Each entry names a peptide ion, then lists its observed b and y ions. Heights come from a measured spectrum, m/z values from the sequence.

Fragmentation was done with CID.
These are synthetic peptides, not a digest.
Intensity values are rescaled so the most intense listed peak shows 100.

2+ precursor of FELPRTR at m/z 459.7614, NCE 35
175.12,11 = y1
265.16,14 = y4^2
276.17,5 = y2
277.12,32 = b2
321.71,100 = y5^2
322.18,19 = b5^2
386.23,7 = y6^2
390.20,5 = b3
432.27,53 = y3
487.26,4 = b4
529.32,21 = y4
642.40,9 = y5
643.36,5 = b5
744.40,5 = b6
771.45,5 = y6

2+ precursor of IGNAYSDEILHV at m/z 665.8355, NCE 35
255.15,9 = y2
285.16,8 = b3
356.19,16 = b4
368.23,7 = y3
481.31,12 = y4
519.26,15 = b5
580.78,6 = y10^2
606.29,3 = b6
607.30,15 = b11^2
609.29,4 = y11^2
610.36,11 = y5
721.32,5 = b7
725.38,21 = y6
812.41,98 = y7
850.36,3 = b8
963.44,4 = b9
975.48,100 = y8
1046.52,18 = y9
1076.53,6 = b10
1160.56,5 = y10
1217.58,8 = y11

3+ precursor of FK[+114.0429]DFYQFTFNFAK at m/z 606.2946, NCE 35
218.15,4 = y2
240.13,1 = y4^2
253.12,2 = b3^2
313.67,4 = y5^2
326.66,1 = b4^2
364.19,10 = y6^2
365.22,8 = y3
390.21,11 = b2
408.19,29 = b5^2
437.73,54 = y7^2
472.22,100 = b6^2
479.26,25 = y4
501.76,31 = y8^2
505.24,9 = b3
545.75,99 = b7^2
583.29,20 = y9^2
596.28,56 = b8^2
626.33,76 = y5
652.31,28 = b4
656.82,4 = y10^2
669.81,14 = b9^2
714.34,4 = y11^2
726.83,5 = b10^2
727.38,99 = y6
800.37,15 = b11^2
815.37,43 = b5
835.40,3 = y12^2
835.89,11 = b12^2
874.45,92 = y7
943.43,40 = b6
1002.50,4 = y8
1090.50,4 = b7

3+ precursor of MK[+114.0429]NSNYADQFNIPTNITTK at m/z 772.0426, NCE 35
231.65,1 = y4^2
248.16,3 = y2
339.20,2 = y6^2
349.21,24 = y3
374.19,8 = b2
387.72,25 = y7^2
426.69,15 = b6^2
444.26,7 = y8^2
462.29,13 = y4
488.23,9 = b3
501.28,3 = y9^2
519.72,4 = b8^2
574.82,6 = y10^2
575.26,22 = b4
576.34,15 = y5
583.75,10 = b9^2
638.85,9 = y11^2
657.28,33 = b10^2
677.38,14 = y6
689.30,27 = b5
696.36,100 = y12^2
714.30,44 = b11^2
731.88,7 = y13^2
774.44,4 = y7
813.41,3 = y14^2
819.37,3 = b13^2
852.37,21 = b6
869.90,5 = b14^2
870.43,3 = y15^2
887.52,29 = y8
913.95,3 = y16^2
923.40,26 = b7
926.92,4 = b15^2
970.97,14 = y17^2
983.46,32 = b16^2
1001.56,44 = y9
1033.98,3 = b17^2
1038.43,12 = b8
1084.51,4 = b18^2
1148.63,9 = y10
1166.49,9 = b9
1276.69,1 = y11
1313.56,4 = b10
1391.72,1 = y12
1427.60,2 = b11
1540.68,8 = b12

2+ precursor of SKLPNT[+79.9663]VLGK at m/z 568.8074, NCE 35
204.13,7 = y2
216.13,38 = b2
270.66,8 = b5^2
299.15,2 = y5^2
317.22,16 = y3
329.22,49 = b3
356.18,3 = y6^2
404.70,2 = y7^2
410.70,7 = b7^2
416.29,20 = y4
426.27,8 = b4
461.24,9 = y8^2
467.24,4 = b8^2
495.75,3 = b9^2
525.29,10 = y9^2
540.31,17 = b5
597.30,4 = y5
711.34,13 = y6
721.33,3 = b6
808.40,100 = y7
820.40,4 = b7
921.48,53 = y8
933.48,9 = b8
990.50,6 = b9

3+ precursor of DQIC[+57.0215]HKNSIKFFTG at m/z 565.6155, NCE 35
177.09,5 = y2
244.09,26 = b2
324.16,4 = y3
357.18,6 = b3
391.68,8 = b6^2
400.22,2 = y7^2
448.71,19 = b7^2
457.24,2 = y8^2
471.22,4 = y4
492.22,11 = b8^2
517.21,10 = b4
521.29,65 = y9^2
589.82,16 = y10^2
599.32,15 = y5
612.81,6 = b10^2
654.27,9 = b5
669.83,31 = y11^2
686.35,9 = b11^2
712.40,12 = y6
726.38,100 = y12^2
759.88,44 = b12^2
782.36,9 = b6
790.41,2 = y13^2
799.43,15 = y7
810.40,18 = b13^2
896.40,2 = b7
913.48,10 = y8

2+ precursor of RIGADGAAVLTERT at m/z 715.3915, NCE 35
276.17,5 = y2
356.69,1 = b8^2
398.25,3 = b4
405.21,2 = y3
406.22,1 = b9^2
462.77,1 = b10^2
506.26,2 = y4
513.28,92 = b5
570.30,2 = b6
577.81,1 = b12^2
619.34,3 = y5
637.34,2 = y13^2
641.34,6 = b7
655.86,26 = b13^2
789.45,3 = y7
811.44,14 = b9
860.48,2 = y8
917.51,100 = y9
924.53,13 = b10
1025.57,5 = b11
1032.53,3 = y10
1154.62,15 = b12
1160.59,5 = y12
1273.67,6 = y13

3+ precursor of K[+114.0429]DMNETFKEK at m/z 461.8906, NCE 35
147.11,19 = y1
245.11,4 = b3^2
276.16,20 = y2
302.13,3 = b4^2
326.69,40 = y5^2
358.17,24 = b2
366.65,12 = b5^2
391.21,16 = y6^2
404.25,36 = y3
417.18,25 = b6^2
448.23,32 = y7^2
513.75,82 = y8^2
551.32,61 = y4
554.76,21 = b8^2
571.26,90 = y9^2
603.26,17 = b4
619.28,100 = b9^2
652.37,34 = y5
732.30,17 = b5
781.41,6 = y6
833.35,4 = b6
980.41,5 = b7
1026.49,3 = y8
1141.52,2 = y9

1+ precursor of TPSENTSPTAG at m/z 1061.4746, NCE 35
345.18,23 = y4
415.18,5 = b4
432.21,8 = y5
529.23,36 = b5
533.26,2 = y6
630.27,23 = b6
647.30,18 = y7
717.30,72 = b7
776.34,15 = y8
814.36,5 = b8
863.37,21 = y9
915.41,43 = b9
960.43,11 = y10
986.44,100 = b10

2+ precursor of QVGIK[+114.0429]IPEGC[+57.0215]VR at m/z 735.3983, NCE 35
285.16,1 = b3
398.24,2 = b4
434.22,1 = y3
491.24,8 = y4
536.78,10 = y8^2
593.32,2 = y9^2
620.28,2 = y5
621.83,13 = y10^2
640.38,3 = b5
648.34,1 = b11^2
671.37,4 = y11^2
717.33,100 = y6
753.46,12 = b6
830.42,26 = y7
1072.56,12 = y8
1242.66,4 = y10

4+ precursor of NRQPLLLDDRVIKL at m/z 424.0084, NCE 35
248.63,11 = b4^2
305.18,17 = b5^2
324.53,3 = y8^3
361.72,9 = b6^2
362.23,10 = y9^3
372.24,7 = y6^2
399.21,15 = b3
399.92,4 = y10^3
429.76,1 = y7^2
432.27,5 = y11^3
475.77,2 = b8^2
486.30,20 = y8^2
542.84,100 = y9^2
599.38,2 = y10^2
609.35,3 = b5
647.91,2 = y11^2